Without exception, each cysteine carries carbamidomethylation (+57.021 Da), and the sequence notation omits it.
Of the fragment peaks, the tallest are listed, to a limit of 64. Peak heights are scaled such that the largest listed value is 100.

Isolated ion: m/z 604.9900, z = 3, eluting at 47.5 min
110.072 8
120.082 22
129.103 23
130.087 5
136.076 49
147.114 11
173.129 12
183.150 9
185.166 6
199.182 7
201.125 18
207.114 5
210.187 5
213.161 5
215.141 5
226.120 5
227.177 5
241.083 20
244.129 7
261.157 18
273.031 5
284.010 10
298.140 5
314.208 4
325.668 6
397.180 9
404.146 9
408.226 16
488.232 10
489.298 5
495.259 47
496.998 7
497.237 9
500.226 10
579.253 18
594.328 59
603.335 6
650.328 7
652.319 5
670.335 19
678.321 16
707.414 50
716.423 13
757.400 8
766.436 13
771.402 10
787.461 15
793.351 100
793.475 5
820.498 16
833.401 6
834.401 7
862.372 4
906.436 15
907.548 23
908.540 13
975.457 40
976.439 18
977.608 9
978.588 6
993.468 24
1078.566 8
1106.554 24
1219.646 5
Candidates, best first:
- SRDGYVDISLLVSFNK (almost certain)
Chemical formula: C81H129N21O26
Calculated mass: 1811.9418 Da
Error: +3.5 ppm
From protein: La-related protein 7 (LARP7, Q4G0J3)
Location: 64-79
Measured neutral mass: 1811.948 Da
Residues whose order the peaks leave open: S1-Y5
Identified fragments:
147.114	y1
261.157	y2
408.226	y3
495.259	y4
594.328	y5
707.414	y6
820.498	y7
579.253	b5
678.321	b6
793.351	b7
397.180	b7(2+)
906.436	b8
993.468	b9
497.237	b9(2+)
1106.554	b10
1219.646	b11
129.103	y1-H2O
130.087	y1-NH3
244.129	y2-NH3
975.457	b9-H2O
976.439	b9-NH3
488.232	b9-H2O(2+)
650.328	a6
173.129	int. IS-CO
185.166	int. LV-CO
199.182	int. LL-CO
201.125	int. IS
213.161	int. LV
227.177	int. LL
314.208	int. ISL
120.082	immonium F
136.076	immonium Y

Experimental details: Sample: Homo sapiens. Enzymatic digestion was performed using trypsin. Fragmentation was done with HCD.